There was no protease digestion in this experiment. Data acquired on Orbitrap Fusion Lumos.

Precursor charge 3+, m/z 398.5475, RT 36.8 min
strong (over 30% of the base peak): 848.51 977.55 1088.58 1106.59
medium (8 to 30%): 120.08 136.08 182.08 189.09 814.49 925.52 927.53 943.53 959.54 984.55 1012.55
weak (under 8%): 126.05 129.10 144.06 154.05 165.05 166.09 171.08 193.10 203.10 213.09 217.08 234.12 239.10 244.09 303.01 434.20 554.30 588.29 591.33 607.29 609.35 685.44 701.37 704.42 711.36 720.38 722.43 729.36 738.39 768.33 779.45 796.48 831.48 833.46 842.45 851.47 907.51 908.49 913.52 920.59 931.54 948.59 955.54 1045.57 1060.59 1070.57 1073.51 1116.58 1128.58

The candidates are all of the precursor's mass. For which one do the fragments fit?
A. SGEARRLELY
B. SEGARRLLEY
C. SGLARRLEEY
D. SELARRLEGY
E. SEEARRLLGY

E: SEEARRLLGY. The counts of b and y ions that match are 3 for A, 5 for B, 3 for C, 7 for D and 10 for E.

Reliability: 0.99
Ion assignments: 136.08 = imm Y | 182.08 = y1 | 189.09 = a2 | 217.08 = b2 | 239.10 = y2 | 701.37 = a6 | 711.36 = b6-H2O | 729.36 = b6 | 831.48 = y7-NH3 | 842.45 = b7 | 848.51 = y7 | 927.53 = a8 | 955.54 = b8 | 959.54 = y8-H2O | 977.55 = y8 | 984.55 = a9 | 1012.55 = b9 | 1088.58 = y9-H2O | 1106.59 = y9